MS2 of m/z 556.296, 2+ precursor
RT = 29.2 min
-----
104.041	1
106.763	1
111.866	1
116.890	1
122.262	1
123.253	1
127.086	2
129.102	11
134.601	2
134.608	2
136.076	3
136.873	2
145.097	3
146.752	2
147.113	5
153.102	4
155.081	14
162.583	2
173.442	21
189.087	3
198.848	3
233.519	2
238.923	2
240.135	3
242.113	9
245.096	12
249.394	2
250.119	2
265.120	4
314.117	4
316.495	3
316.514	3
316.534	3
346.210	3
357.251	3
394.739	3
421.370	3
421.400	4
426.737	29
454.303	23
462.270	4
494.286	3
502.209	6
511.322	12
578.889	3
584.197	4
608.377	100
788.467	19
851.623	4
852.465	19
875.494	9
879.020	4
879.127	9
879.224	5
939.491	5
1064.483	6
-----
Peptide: ATSPM[+15.9949]PGPPLK, very strong, 99%
Modified residues: oxidation on M5 | Share of listed intensity explained: 68% | Cleavages seen: 7 of 10 | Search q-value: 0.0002 | Taxon: Homo sapiens | Order not fixed by the main ion series: A1-T2, P4-M5, P9-L10
Identified fragments: y1-H2O at 129.102 | a2 at 145.097 | y1 at 147.113 | b2-H2O at 155.081 | internal-TS at 189.087 | b3-H2O at 242.113 | internal-PM[+15.9949] at 245.096 | y3 at 357.251 | y8-CH4SO²⁺ at 394.739 | y8²⁺ at 426.737 | y4 at 454.303 | internal-PGPPL at 462.270 | y5 at 511.322 | y6 at 608.377 | y8-CH4SO at 788.467 | y8 at 852.465 | y9-CH4SO at 875.494 | y9 at 939.491

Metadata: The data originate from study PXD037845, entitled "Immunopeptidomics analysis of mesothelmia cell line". The biological material was derived from Homo sapiens. Data were acquired on peptides that had not been treated with a protease. The instrument used was Orbitrap Fusion.